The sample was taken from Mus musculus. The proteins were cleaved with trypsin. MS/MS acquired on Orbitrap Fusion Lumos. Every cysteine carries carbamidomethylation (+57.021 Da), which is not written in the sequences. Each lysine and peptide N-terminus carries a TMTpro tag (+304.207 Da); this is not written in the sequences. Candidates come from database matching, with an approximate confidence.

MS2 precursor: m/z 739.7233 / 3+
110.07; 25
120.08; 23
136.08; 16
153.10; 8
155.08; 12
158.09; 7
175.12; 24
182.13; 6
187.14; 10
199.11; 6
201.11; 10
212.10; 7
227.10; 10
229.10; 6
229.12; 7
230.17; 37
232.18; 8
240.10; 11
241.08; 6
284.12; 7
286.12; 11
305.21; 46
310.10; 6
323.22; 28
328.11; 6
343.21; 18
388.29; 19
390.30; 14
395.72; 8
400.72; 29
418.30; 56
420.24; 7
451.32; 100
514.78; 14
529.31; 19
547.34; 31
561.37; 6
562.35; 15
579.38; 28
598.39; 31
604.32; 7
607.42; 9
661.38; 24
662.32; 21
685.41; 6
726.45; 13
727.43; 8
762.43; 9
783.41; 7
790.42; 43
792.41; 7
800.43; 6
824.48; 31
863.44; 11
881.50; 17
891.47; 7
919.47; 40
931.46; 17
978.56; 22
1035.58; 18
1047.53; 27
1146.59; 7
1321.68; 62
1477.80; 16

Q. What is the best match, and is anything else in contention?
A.
1. IENEEQVEDTFQK [confident]

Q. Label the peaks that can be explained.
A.
451.32 y1
579.38 y2
726.45 y3
418.30 b1
547.34 b2
661.38 b3
790.42 b4
919.47 b5
1047.53 b6
1146.59 b7
561.37 y2-H2O
562.35 y2-NH3
390.30 a1
762.43 a4
891.47 a5
120.08 F immonium
305.21 intact tag

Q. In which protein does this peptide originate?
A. Midasin (Mdn1, A2ANY6), residues 4689 to 4701.

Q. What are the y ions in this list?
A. y1, y2 and y3.

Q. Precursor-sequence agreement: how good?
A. Expected m/z 739.7225; deviation +1.0 ppm.

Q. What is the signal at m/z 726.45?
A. The peak at m/z 726.45 is y3: the last 3 residues (FQK), charge 1+.